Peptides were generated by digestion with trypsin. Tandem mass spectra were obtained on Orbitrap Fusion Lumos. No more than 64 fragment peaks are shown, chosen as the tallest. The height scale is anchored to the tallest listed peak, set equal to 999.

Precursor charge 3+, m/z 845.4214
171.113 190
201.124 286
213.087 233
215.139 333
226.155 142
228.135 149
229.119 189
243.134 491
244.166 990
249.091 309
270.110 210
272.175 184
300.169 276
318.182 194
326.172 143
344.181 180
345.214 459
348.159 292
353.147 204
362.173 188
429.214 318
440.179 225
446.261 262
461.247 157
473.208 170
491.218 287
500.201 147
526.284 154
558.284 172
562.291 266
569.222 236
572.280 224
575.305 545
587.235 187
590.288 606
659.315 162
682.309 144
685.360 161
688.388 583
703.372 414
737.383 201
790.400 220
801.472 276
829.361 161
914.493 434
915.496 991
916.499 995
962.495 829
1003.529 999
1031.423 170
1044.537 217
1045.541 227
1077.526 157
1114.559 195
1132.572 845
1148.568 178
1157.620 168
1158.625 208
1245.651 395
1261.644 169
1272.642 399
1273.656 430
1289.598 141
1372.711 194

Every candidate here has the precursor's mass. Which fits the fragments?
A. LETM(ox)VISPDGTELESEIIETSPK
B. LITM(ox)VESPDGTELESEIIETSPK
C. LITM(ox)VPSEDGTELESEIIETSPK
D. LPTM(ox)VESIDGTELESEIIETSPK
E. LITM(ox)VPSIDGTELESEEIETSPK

LETM(ox)VISPDGTELESEIIETSPK, choice A. The matched b and y ions number 12 for A, 8 for B, 6 for C, 6 for D and 2 for E.

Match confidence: secure, 98%
Fragment matches:
215.139,a2
226.155,y2-H2O
243.134,b2
244.166,y2
270.110,internal-PDG
326.172,b3-H2O
344.181,b3
348.159,internal-TM(ox)V
473.208,b4-H2O
491.218,b4
500.201,internal-PDGTE
526.284,b5-CH4SO
558.284,y10-NH3²⁺
562.291,a5
572.280,b5-H2O
590.288,b5
685.360,b6-H2O
703.372,b6
790.400,b7
916.499,y8
1003.529,y9
1114.559,y10-H2O
1132.572,y10
1245.651,y11
1289.598,b12